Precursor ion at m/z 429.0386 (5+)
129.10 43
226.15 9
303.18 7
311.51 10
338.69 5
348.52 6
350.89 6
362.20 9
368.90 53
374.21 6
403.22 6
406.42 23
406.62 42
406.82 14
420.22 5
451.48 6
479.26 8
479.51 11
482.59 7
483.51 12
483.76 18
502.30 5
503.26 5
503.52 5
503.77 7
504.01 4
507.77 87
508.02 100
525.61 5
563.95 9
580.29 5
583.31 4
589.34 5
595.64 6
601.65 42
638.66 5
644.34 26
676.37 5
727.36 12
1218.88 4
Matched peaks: [(303.18, "y2"), (502.30, "y4"), (589.34, "y5"), (676.37, "y6"), (374.21, "y7²⁺"), (311.51, "y9³⁺"), (482.59, "y13³⁺"), (525.61, "y14³⁺"), (563.95, "y15³⁺"), (601.65, "y16³⁺"), (644.34, "y17³⁺"), (406.42, "y18⁵⁺"), (580.29, "y11-NH3²⁺"), (406.62, "y18⁵⁺ 13C"), (406.82, "y18⁵⁺ 13C2")]
Rank 1: LPKLDELRDEGKASSAKQR
Match confidence: confident
Elemental formula: C90H157N29O31
Theoretical neutral mass: 2140.1600 Da
Bonds covered: 12 of 18
Protein: Albumin (ALB, P02768)
Position in protein: 203-221
Taxon: Homo sapiens
Precursor neutral mass: 2140.157 Da
Stretches of unproven order: L7-E10, G11-K12, A16-K17, Q18-R19

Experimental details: Sampled organism(s): Homo sapiens. Fragmentation type: HCD.